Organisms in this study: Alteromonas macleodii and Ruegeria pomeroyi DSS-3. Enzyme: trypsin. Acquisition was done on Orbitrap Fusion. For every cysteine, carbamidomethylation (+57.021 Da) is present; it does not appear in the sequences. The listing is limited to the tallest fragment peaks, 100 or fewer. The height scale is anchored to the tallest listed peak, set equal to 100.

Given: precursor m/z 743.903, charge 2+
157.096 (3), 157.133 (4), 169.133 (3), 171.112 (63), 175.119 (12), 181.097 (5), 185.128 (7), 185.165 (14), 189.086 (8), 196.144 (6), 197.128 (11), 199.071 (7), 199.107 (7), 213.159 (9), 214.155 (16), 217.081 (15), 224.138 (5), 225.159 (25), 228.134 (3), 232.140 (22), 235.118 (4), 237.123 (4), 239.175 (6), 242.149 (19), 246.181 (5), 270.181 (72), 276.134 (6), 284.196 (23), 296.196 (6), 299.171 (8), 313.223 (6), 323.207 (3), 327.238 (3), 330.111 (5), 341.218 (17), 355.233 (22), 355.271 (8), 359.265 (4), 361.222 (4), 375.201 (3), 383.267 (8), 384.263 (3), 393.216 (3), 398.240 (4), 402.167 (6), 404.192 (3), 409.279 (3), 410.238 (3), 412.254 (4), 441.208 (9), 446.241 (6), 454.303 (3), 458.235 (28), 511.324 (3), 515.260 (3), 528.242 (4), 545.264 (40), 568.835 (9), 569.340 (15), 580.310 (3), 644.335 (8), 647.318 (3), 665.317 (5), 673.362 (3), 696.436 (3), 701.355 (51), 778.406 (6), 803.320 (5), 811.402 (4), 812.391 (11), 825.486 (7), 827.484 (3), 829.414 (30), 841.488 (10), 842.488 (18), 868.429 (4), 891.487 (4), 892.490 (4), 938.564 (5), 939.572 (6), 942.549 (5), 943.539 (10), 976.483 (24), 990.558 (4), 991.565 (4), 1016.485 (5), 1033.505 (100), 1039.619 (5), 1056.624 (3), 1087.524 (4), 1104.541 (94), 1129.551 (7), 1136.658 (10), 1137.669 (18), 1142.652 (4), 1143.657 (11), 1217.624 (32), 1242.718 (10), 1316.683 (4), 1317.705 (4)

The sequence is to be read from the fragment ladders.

Precursor m/z 743.903 at 2+ works out to 1485.791 Da neutral mass.

Series: y; read from: C-terminus; start: water plus a proton (19.018):
y1 175.119: +156.101 = R
y2 232.140: +57.021 = G
y4 458.235: +226.095 = perhaps E + P (order unknown)
y5 545.264: +87.029 = S
y6 644.335: +99.071 = V
y7 701.355: +57.020 = G
y8 829.414: +128.059 = Q
y9 976.483: +147.069 = F
y10 1033.505: +57.022 = G
y11 1104.541: +71.036 = A
y12 1217.624: +113.083 = L/I
y13 1316.683: +99.059 = V
Taking the last y ion from MH+ leaves 170.12 = perhaps A + V, or G + L/I (order unknown)

Reading the b ions from the N-terminus, with a proton (1.007) as the start:
b2 171.112: +170.105 = perhaps A + V, or G + L/I (order unknown)
b3 270.181: +99.069 = V
b4 383.267: +113.086 = L/I
b5 454.303: +71.036 = A
b6 511.324: +57.021 = G

Result: <gap 170.105>VLAGFQGVS<gap 226.095>GR, incomplete where a mass is shown. I and L are not distinguished.

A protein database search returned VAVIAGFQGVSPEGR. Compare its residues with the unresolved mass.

VA accounts for the 170.105 gap (calc. 170.106).
PE accounts for the 226.095 gap (calc. 226.095).
Peptide mass: 1485.794 Da (calculated).

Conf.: high, 99%
Peak labels:
* 157.096 = int. GV
* 157.133 = int. IA-CO
* 171.112 = b2
* 175.119 = y1
* 185.128 = int. IA
* 185.165 = int. VI-CO
* 213.159 = int. VI
* 232.140 = y2
* 242.149 = int. IAG
* 270.181 = b3
* 276.134 = int. FQ
* 284.196 = int. AVI
* 341.218 = int. VIAG
* 355.233 = int. AVIA
* 355.271 = a4
* 383.267 = b4
* 404.192 = int. AGFQ
* 441.208 = y4-NH3
* 454.303 = b5
* 458.235 = y4
* 511.324 = b6
* 528.242 = y5-NH3
* 545.264 = y5
* 644.335 = y6
* 701.355 = y7
* 811.402 = y8-H2O
* 812.391 = y8-NH3
* 829.414 = y8
* 976.483 = y9
* 1016.485 = y10-NH3
* 1033.505 = y10
* 1087.524 = y11-NH3
* 1104.541 = y11
* 1217.624 = y12
* 1316.683 = y13
Another precursor seems to contribute: DTMPTLESHILVK/2 at m/z 742.39, with b2 217.081, y2 246.181, y3 359.265, y6 696.436, y7 825.486, y8 938.564, y9 1039.619, y10 1136.658